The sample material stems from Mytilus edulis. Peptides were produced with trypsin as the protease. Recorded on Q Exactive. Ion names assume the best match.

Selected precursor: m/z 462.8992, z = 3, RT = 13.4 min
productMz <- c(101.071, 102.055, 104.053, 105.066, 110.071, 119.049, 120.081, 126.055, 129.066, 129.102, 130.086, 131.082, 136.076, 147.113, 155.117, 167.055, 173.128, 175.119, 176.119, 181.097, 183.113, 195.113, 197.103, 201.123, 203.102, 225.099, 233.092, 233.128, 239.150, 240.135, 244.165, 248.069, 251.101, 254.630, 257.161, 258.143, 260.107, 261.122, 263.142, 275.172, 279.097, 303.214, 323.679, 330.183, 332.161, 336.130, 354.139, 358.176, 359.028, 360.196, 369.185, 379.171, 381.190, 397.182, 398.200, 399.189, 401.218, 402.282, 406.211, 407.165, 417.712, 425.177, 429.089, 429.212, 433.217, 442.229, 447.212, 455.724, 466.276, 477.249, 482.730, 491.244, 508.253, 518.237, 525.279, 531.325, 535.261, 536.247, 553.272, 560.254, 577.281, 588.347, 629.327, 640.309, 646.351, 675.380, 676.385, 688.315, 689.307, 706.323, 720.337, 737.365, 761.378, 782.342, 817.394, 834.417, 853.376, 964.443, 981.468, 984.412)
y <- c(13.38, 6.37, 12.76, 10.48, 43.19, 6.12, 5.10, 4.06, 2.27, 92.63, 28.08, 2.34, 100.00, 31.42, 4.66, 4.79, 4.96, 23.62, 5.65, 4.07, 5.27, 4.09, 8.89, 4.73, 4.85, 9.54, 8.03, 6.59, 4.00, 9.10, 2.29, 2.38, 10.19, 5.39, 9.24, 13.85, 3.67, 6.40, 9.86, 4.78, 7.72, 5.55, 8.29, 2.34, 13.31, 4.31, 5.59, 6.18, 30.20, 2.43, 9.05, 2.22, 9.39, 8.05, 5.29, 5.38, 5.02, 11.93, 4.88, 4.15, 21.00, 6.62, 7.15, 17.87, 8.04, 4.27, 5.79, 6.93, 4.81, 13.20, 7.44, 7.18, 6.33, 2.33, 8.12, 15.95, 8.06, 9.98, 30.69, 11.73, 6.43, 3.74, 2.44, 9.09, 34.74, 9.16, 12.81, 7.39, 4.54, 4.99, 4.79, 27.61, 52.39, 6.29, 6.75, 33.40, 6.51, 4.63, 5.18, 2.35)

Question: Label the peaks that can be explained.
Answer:
147.113	y1 +K
275.172	y2 +Q
406.211	y3 +M
477.249	y4 +A
640.309	y5 +Y
737.365	y6 +P
369.185	y6^2
834.417	y7 +P
417.712	y7^2
553.272	b5
455.724	b8^2 +PPY
491.244	b9^2 +A
129.102	y1-H2O
130.086	y1-NH3
257.161	y2-H2O
258.143	y2-NH3
720.337	y6-NH3
817.394	y7-NH3
183.113	b2-NH3
398.200	b4-H2O
399.189	b4-NH3
535.261	b5-H2O
536.247	b5-NH3
447.212	b8-NH3^2
964.443	b9-NH3
482.730	b9-NH3^2
525.279	a5
195.113	internal-PP
197.103	internal-SH-CO
225.099	internal-SH
233.128	internal-PY-CO
260.107	internal-MQ
261.122	internal-PY
332.161	internal-PYA
336.130	internal-ESH-H2O
354.139	internal-ESH
358.176	internal-PPY
425.177	internal-AESH
429.212	internal-PPYA
560.254	internal-PPYAM
688.315	internal-PPYAMQ
101.071	Imm-Q
102.055	Imm-E
104.053	Imm-M
110.071	Imm-H
136.076	Imm-Y

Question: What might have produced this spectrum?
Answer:
  KAESHPPYAMQK	very strong, 99%

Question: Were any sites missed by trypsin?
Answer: 1, located after K1.

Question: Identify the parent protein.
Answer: GHITM (MEDL_16602, A0A8S3R597), residues 260 to 271.

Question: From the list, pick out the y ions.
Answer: y1, y2, y3, y4, y5, y6 and y7.